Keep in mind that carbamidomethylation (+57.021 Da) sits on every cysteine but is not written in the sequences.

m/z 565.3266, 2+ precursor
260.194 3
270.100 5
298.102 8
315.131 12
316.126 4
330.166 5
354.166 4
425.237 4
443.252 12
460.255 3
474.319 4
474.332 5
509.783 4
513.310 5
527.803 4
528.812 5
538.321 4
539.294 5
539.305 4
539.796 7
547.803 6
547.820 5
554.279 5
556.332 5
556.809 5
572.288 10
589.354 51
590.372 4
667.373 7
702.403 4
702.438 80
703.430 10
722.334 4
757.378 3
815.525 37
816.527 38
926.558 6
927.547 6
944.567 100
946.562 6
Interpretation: GQELLDTILK
Estimated probability: 99%
Molecular formula: C50H88N12O17
Monoisotopic mass: 1128.6390 Da
Explained intensity: 76%
Bonds covered: 7 of 9
From protein: Aminopeptidase (NEF87_000897, A0ABY6HM77)
Protein positions: 275-284
Protein's organism: Candidatus Lokiarchaeum
Measured neutral mass: 1128.639 Da
Order not shown by the fragments: G1-Q2, L9-K10
Peak identities:
260.194 3 y2+
270.100 5 ?
298.102 8 b3-NH3+
315.131 12 b3+
316.126 4 ?
330.166 5 internal LDT
354.166 4 ?
425.237 4 ?
443.252 12 internal LLDT
460.255 3 ?
474.319 4 ?
474.332 5 y4+
509.783 4 ?
513.310 5 ?
527.803 4 y9-H2O++
528.812 5 ?
538.321 4 ?
539.294 5 ?
539.305 4 ?
539.796 7 ?
547.803 6 ?
547.820 5 ?
554.279 5 ?
556.332 5 p-H2O++
556.809 5 p-NH3++
572.288 10 ?
589.354 51 y5+
590.372 4 ?
667.373 7 ?
702.403 4 ?
702.438 80 y6+
703.430 10 ?
722.334 4 ?
757.378 3 b7+
815.525 37 y7+
816.527 38 y7+ M+1
926.558 6 y8-H2O+
927.547 6 y8-NH3+
944.567 100 y8+
946.562 6 ?

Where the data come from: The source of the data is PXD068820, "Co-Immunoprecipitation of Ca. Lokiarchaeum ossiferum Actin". Species sampled: Candidatus Lokiarchaeum ossiferum. The protease here was trypsin. The measurements were made on timsTOF HT.